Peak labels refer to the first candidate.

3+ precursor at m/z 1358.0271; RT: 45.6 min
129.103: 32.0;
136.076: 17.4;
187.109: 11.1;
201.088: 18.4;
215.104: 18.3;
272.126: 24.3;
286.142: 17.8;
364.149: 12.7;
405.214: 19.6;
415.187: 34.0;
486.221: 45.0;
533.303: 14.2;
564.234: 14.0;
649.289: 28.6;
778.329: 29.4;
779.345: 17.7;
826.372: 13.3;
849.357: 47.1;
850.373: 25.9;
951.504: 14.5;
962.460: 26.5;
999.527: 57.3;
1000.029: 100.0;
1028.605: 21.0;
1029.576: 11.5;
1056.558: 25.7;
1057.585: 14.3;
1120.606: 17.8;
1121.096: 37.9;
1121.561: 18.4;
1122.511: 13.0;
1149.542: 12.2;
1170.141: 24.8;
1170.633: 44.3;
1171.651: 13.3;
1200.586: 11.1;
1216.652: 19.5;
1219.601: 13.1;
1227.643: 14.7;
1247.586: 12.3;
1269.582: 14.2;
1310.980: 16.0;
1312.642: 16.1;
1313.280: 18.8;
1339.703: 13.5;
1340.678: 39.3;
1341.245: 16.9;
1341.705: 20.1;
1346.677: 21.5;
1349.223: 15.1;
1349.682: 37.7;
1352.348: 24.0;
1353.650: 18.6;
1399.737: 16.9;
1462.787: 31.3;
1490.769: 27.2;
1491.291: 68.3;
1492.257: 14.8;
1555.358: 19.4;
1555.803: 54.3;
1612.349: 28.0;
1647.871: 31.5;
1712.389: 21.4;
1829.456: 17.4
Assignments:
1000.029 → y18^2+
1491.291 → y28^2+
1555.803 → y29^2+
849.357 → b8
486.221 → b5
1170.633 → y21^2+
1121.096 → y20^2+
415.187 → b4
1647.871 → y31^2+
1462.787 → y27^2+
778.329 → b7
649.289 → b6
1612.349 → y30^2+
962.460 → b9
272.126 → int(AEA)
1352.348 → parent-17^3+
1712.389 → y32^2+
1028.605 → y8
405.214 → y3
201.088 → int(AE)
215.104 → b2
286.142 → b3
1829.456 → y34^2+
136.076 → Imm-Y
1341.245 → y24^2+
951.504 → y17^2+
533.303 → y4
187.109 → a2
Match: DVAEAYEAIEGGADIIDVKNPPEGSLGAN(deam)FPWVIKETR (prob. 0.60); other (prob. 0.40)
Precursor neutral mass: 4071.059 Da

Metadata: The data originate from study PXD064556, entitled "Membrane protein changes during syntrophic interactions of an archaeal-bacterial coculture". The study's record names Nitratidesulfovibrio vulgaris str. Hildenborough and Methanococcus maripaludis S2. Sample details: treatment: monoculture; material: whole cells; medium: CCMA medium, anaerobic, 37 °C; time: stationary phase. Proteins were subjected to digestion with trypsin. Tandem mass spectra were obtained on Orbitrap Exploris 480 by means of HCD fragmentation.